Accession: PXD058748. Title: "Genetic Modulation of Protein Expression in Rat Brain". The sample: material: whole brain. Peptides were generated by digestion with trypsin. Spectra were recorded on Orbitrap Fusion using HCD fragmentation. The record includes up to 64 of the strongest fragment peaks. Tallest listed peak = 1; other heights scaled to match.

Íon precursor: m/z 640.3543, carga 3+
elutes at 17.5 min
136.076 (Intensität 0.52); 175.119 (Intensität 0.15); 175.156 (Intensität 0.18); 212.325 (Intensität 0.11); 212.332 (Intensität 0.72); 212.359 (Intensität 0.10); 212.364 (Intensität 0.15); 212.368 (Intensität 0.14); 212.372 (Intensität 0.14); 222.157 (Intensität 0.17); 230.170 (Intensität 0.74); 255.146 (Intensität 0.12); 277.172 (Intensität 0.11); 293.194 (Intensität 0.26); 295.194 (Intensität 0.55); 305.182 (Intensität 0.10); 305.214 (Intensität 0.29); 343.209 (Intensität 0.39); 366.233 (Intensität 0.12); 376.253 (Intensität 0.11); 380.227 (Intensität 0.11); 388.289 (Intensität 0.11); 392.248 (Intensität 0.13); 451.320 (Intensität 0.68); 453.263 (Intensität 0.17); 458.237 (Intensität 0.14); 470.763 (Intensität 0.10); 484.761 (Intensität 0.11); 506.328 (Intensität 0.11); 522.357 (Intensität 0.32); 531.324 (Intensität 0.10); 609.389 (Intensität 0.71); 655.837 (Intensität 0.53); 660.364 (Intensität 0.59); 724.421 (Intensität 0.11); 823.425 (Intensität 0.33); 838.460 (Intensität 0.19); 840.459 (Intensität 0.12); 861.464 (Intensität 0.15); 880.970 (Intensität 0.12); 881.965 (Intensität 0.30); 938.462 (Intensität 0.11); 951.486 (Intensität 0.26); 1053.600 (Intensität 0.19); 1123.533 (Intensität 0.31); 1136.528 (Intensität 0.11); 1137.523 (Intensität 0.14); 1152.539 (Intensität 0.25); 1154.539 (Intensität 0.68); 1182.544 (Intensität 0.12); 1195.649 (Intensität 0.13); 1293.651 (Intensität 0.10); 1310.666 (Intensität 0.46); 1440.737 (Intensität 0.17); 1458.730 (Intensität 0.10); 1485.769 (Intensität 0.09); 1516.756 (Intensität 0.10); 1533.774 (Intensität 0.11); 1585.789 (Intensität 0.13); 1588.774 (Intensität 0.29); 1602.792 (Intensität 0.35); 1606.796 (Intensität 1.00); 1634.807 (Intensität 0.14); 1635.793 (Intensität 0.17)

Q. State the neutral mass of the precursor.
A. By the relation M = (m/z − 1.00728) × 3, M is 1918.041 Da.

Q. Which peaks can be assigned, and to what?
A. 136.076 = imm Y | 305.214 = cleaved tag | 392.248 = b1 | 451.320 = y1 | 484.761 = b5(2+) | 522.357 = y2 | 531.324 = b2-17 | 609.389 = y3 | 655.837 = b8(2+) | 660.364 = b3-17 | 724.421 = y4 | 823.425 = b4-17 | 838.460 = y5 | 840.459 = b4 | 951.486 = b5-17 | 1195.649 = b7 | 1293.651 = b8-17 | 1310.666 = b8

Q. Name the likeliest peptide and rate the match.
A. [+304.2071]-SREYQLNDSAK[+304.2071], probability 0.99